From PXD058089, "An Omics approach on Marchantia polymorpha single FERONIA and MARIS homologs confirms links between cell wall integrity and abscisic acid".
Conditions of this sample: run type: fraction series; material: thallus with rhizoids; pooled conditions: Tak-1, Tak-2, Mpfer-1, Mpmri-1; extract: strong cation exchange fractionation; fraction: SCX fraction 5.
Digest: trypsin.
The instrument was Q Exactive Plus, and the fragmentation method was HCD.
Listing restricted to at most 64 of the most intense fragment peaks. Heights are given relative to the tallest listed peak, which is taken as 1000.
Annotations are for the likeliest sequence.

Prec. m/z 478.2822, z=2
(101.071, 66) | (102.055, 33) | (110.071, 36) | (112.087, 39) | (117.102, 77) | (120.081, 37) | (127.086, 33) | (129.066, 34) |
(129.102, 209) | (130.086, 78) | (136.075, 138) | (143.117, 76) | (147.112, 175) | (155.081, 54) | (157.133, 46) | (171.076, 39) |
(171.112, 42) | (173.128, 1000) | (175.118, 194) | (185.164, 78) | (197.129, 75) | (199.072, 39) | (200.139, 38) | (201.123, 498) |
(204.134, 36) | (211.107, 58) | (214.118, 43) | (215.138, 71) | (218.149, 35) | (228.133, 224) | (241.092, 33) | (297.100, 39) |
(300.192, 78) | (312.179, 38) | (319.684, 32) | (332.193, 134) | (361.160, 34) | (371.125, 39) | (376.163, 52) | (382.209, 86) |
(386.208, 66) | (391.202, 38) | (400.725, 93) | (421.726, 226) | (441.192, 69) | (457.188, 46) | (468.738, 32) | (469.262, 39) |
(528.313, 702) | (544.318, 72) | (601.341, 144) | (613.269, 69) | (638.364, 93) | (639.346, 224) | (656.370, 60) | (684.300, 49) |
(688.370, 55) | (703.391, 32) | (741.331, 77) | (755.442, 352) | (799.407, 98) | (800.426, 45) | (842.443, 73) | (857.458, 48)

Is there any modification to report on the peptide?
None.

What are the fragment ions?
y(1) +K: 147.11
y(3) +GQ: 332.19
y(5) +PV: 528.31
y(6) +Q: 656.37
y(7) +V: 755.44
b(2) +SI: 201.12
b(3) +V: 300.19
y(1)-H2O: 129.10
y(1)-NH3: 130.09
y(6)-NH3: 639.35
a(2): 173.13
int(PV): 197.13
int(VQ-CO): 200.14
int(VQ): 228.13
int(QPVG): 382.21
Imm-Q: 101.07

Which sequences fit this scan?
SIVQPVGQK
Confidence: very strong, 98%

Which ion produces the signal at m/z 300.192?
Ion: b(3). m/z: 300.192. Corresponds to the first 3 residues (SIV), charge 1+.